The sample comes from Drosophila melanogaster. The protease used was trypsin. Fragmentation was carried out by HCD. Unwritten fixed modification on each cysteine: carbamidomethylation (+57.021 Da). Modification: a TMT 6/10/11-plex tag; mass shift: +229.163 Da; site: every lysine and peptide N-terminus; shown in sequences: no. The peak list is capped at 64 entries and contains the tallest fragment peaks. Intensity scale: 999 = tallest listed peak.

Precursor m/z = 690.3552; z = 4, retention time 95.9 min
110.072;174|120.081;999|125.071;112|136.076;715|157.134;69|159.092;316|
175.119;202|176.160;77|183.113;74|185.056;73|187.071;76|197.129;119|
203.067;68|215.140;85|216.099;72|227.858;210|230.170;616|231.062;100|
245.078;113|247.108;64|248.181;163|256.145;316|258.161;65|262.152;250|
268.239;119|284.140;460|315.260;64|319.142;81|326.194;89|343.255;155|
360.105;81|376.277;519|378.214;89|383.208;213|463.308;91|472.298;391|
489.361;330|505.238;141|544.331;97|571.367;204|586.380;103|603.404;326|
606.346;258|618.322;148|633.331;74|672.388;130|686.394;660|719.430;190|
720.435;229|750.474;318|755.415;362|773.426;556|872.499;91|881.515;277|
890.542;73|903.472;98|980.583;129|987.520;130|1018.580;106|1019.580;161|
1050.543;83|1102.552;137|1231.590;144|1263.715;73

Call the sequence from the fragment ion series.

Precursor m/z 690.3552, charge 4+, neutral mass 2757.392 Da.

y ladder as read from the C-terminus, with water plus a proton (19.018) as the base:
y1 376.277: +357.259 = K(+229.16)
y2 489.361: +113.084 = L/I
y3 603.404: +114.043 = N
y4 750.474: +147.070 = F
y5 881.515: +131.041 = M
y6 980.583: +99.068 = V
y8 1263.715: +283.132 = a gap that could be P + W
MH+ - last y ion: 1494.68 = a gap, left open

b ladder from the N-terminus, baseline proton = 1.007:
b1 343.255: +342.248 = L/I with the terminal +229.16
b2 472.298: +129.043 = E
b3 571.367: +99.069 = V
b4 686.394: +115.027 = D
b5 773.426: +87.032 = S
b6 872.499: +99.073 = V
b7 987.520: +115.021 = D
b8 1102.552: +115.032 = D
b9 1231.590: +129.038 = E

Across the two ladders, b 1231.590 to the complement of y 1263.715: 264.10 = a gap that could be T + Y

Partial sequence: LEVDSVDDE[264.10][283.132]VMFNLK. Mass does not tell L from I, so L stands for either.

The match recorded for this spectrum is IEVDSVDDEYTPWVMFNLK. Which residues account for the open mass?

- YT: calculated 264.111, observed 264.10
- PW: calculated 283.132, observed 283.132
Peptide mass: 2757.398 Da (calculated).

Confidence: 0.99
Identified fragments: 120.081 -> imm(F); 136.076 -> imm(Y); 159.092 -> imm(W); 185.056 -> int DS-H2O; 203.067 -> int DS; 230.170 -> cleaved tag; 231.062 -> int DD; 245.078 -> int DE; 256.145 -> int PW-CO; 284.140 -> int PW; 315.260 -> a1; 343.255 -> b1; 360.105 -> int DDE; 376.277 -> y1; 383.208 -> int PWV; 472.298 -> b2; 489.361 -> y2; 571.367 -> b3; 586.380 -> y3-NH3; 603.404 -> y3; 686.394 -> b4; 750.474 -> y4; 755.415 -> b5-H2O; 773.426 -> b5; 872.499 -> b6; 881.515 -> y5; 980.583 -> y6; 987.520 -> b7; 1102.552 -> b8; 1231.590 -> b9; 1263.715 -> y8